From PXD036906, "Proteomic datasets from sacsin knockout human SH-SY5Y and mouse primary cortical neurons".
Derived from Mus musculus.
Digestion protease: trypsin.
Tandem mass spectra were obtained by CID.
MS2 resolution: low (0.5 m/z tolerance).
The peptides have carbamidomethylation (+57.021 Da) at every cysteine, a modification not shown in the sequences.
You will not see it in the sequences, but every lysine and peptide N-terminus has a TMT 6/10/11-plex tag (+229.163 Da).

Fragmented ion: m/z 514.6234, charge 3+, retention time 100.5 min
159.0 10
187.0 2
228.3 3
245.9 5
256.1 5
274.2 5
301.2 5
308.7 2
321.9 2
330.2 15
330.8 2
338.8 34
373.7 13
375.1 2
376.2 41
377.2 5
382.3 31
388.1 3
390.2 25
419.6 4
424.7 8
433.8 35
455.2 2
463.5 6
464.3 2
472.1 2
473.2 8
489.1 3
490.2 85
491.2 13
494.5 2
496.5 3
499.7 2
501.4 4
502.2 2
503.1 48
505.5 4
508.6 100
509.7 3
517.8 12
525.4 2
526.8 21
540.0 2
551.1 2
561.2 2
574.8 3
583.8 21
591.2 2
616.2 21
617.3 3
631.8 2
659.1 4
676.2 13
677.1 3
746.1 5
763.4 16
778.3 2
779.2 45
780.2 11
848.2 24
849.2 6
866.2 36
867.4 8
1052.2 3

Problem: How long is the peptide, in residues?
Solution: Peptide length = 8 residues.

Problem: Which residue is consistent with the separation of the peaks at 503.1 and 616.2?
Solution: The two peaks differ by 113.1; this matches leucine or isoleucine (L/I), residue mass 113.1.

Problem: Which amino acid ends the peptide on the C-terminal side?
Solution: Lysine, symbol K.

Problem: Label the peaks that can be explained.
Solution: 508.6 -> p-18^3, 490.2 -> y2, 503.1 -> b2, 779.2 -> b4, 376.2 -> y1, 866.2 -> b5, 433.8 -> b5^2, 338.8 -> y3^2, 382.3 -> y4^2, 390.2 -> b4^2, 848.2 -> b5-18, 526.8 -> b6^2, 583.8 -> b7^2, 616.2 -> b3, 763.4 -> y4, 676.2 -> y3, 491.2 -> y2 13C, 517.8 -> b6-18^2, 780.2 -> b4 13C, 159.0 -> immonium W, 473.2 -> y2-17, 424.7 -> b5-18^2, 867.4 -> b5 13C, 849.2 -> b5-18 13C, 463.5 -> y5^2, 377.2 -> y1 13C, 659.1 -> y3-17, 574.8 -> b7-18^2, 677.1 -> y3 13C, 617.3 -> b3 13C, 1052.2 -> b6, 591.2 -> y7-18^2

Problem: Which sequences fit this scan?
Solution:
1) ICIYSWNK 0.99

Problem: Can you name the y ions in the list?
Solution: y1, y2, y3, y4 and y5.

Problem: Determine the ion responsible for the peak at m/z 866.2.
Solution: For m/z 866.2, the assignment is b5: the first 5 residues (ICIYS), charge 1+.

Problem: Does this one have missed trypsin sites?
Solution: Count: 0.

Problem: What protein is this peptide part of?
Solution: Elongator complex protein 2 (Elp2, Q91WG4), residues 749 to 756.